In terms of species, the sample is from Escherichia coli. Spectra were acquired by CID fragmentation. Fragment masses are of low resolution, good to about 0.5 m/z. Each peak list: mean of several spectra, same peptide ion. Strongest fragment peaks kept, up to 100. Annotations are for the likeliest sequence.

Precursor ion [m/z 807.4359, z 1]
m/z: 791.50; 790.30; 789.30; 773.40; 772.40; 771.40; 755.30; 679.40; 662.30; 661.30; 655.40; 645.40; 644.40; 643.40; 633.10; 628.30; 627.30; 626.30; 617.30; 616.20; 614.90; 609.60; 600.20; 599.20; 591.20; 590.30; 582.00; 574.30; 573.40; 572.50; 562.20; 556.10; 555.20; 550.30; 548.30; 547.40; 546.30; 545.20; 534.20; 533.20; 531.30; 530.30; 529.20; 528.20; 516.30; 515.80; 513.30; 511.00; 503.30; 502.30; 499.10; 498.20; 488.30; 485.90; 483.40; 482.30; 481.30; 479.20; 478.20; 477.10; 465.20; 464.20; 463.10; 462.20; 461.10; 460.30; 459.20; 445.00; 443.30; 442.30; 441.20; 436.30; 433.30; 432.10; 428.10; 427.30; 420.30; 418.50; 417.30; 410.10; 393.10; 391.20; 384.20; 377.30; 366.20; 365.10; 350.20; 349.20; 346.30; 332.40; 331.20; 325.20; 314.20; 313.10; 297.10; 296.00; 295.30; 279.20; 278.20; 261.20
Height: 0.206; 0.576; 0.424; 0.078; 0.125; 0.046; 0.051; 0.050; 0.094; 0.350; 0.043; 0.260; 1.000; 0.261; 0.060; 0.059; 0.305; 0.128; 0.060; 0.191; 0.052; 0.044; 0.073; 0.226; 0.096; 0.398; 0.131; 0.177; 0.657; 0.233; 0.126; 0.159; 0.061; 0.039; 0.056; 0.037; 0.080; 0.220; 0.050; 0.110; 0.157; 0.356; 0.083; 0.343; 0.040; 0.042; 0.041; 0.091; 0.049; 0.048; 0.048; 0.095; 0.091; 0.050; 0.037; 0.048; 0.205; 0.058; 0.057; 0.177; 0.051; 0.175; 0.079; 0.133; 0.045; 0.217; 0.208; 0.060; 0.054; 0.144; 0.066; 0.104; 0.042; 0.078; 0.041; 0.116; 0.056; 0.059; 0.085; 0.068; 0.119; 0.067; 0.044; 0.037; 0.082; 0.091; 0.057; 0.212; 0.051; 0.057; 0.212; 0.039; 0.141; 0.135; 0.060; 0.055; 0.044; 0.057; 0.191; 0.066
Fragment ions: y3 +LAK (331.20), y5 +AQ (530.30), y6 +N (644.40), b2 +YN (278.20), b3 +A (349.20), b4 +Q (477.10), b5 +L (590.30), b6 +A (661.30), y3-H2O (313.10), y6-NH3 (627.30), b6-H2O (643.40), a5 (562.20), b4-H2O or y4 (459.20), p-H2O (789.30), b3 iso1 (350.20), b4 iso1 (478.20), y5 iso1 (531.30), b5 iso1 (591.20), y6-NH3 iso1 (628.30), y6 iso1 (645.40), b6 iso1 (662.30)
Best match: YNAQLAK
Match probability: 0.99
Not ruled out: none
Modified residues: none | Formula: C36H58N10O11 | Explained intensity: 39% | Organism: Escherichia coli | Order not fixed by the main ion series: none